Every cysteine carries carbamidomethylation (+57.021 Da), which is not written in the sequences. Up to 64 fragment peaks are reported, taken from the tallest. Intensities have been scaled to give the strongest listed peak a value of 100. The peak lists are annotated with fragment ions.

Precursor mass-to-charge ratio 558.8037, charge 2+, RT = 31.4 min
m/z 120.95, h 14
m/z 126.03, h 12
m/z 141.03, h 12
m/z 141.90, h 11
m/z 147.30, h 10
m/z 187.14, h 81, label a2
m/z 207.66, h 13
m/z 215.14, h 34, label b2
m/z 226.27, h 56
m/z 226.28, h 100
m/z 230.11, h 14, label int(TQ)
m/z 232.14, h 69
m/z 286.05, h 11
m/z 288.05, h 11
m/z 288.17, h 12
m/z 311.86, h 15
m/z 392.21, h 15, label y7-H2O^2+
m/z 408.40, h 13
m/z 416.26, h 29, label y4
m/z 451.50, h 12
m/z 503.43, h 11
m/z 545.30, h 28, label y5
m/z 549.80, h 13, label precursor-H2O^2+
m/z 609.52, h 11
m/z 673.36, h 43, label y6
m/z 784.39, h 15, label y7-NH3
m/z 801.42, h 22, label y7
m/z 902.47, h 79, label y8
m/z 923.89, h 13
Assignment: TLTQQEAAVR (0.99)
Chemical formula: C46H81N15O17
Share of listed intensity explained: 48%
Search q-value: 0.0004
From protein: Serine/threonine-protein phosphatase (CHLRE_09g391023v5, A0A2K3DE67)
Taxon: Chlamydomonas reinhardtii

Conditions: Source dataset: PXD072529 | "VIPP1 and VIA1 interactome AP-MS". The study covers Synechocystis sp. PCC 6803 and Chlamydomonas reinhardtii. The sample: extract: co-immunoprecipitation eluate, in-gel trypsin digest. Proteolysis was carried out with trypsin. Precursors were fragmented using HCD.